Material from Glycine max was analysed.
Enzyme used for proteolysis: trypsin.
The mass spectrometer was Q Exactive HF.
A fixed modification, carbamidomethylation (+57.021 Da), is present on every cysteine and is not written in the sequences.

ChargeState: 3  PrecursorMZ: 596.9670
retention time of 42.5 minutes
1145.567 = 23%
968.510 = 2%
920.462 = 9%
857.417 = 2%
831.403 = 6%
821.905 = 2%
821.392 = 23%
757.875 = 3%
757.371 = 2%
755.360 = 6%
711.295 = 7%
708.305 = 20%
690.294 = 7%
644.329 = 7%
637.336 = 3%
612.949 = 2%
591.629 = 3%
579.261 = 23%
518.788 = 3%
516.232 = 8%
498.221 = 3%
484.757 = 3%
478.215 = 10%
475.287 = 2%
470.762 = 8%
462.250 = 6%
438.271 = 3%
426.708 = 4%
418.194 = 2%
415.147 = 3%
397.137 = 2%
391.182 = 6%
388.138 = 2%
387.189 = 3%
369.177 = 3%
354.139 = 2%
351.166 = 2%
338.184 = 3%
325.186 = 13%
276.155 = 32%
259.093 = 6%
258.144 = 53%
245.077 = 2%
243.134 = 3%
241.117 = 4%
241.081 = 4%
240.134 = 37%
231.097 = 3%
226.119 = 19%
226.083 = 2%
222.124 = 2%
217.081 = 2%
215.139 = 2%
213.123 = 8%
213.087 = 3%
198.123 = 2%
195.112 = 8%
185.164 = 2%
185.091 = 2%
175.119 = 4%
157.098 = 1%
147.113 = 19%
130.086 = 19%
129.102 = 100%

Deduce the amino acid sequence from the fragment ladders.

Since the precursor at m/z 596.9670 has charge 3+, its neutral mass is 1787.879 Da.

y series, reading in from the C-terminus, initial value water plus a proton (19.018):
y1 147.113: +128.095 = K
y2 276.155: +129.042 = E
y3 391.182: +115.027 = D
y4 478.215: +87.033 = S
y5 579.261: +101.046 = T
y6 708.305: +129.044 = E
y7 821.392: +113.087 = L/I
y8 920.462: +99.070 = V
y10 1145.567: +225.105 = a gap consistent with P + Q
Difference between MH+ and the last y ion: 643.32 = an unresolved gap

b ions: N-terminus first, starting mass one proton (1.007):
b2 258.144: +257.137 = a gap consistent with E + K, or R + T
b3 387.189: +129.045 = E
b4 516.232: +129.043 = E
b5 644.329: +128.097 = K
b? 968.510: +324.181 = an unresolved gap

Combined: {257.137}EEK{225.105}VLETSDEK. These steps give only the mass of each gap. Any L could be I.

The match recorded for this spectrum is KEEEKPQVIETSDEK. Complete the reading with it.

KE accounts for the 257.137 gap (calc. 257.138).
PQ accounts for the 225.105 gap (calc. 225.111).
The whole peptide comes to 1787.879 Da, against 1787.879 measured.

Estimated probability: 99%
Annotated peaks: 147.11 y1 +K; 276.16 y2 +E; 391.18 y3 +D; 478.22 y4 +S; 579.26 y5 +T; 708.31 y6 +E; 821.39 y7 +I; 920.46 y8 +V; 1145.57 y10 +PQ; 637.34 y11++ +K; 258.14 b2 +KE; 387.19 b3 +E; 516.23 b4 +E; 644.33 b5 +K; 968.51 b8 +PQV; 484.76 b8++; 757.37 b13++; 821.91 b14++ +E; 129.10 y1-H2O; 130.09 y1-NH3; 231.10 y4-NH3++; 690.29 y6-H2O; 757.88 y13-NH3++; 240.13 b2-H2O; 241.12 b2-NH3; 369.18 b3-H2O; 185.09 b3-H2O++; 498.22 b4-H2O; 426.71 b7-NH3++; 198.12 internal PQ-CO; 215.14 internal IE-CO; 217.08 internal DE-CO; 226.12 internal PQ; 241.08 internal EE-H2O; 243.13 internal IE; 245.08 internal DE; 259.09 internal EE; 325.19 internal PQV; 388.14 internal EEE; 438.27 internal PQVI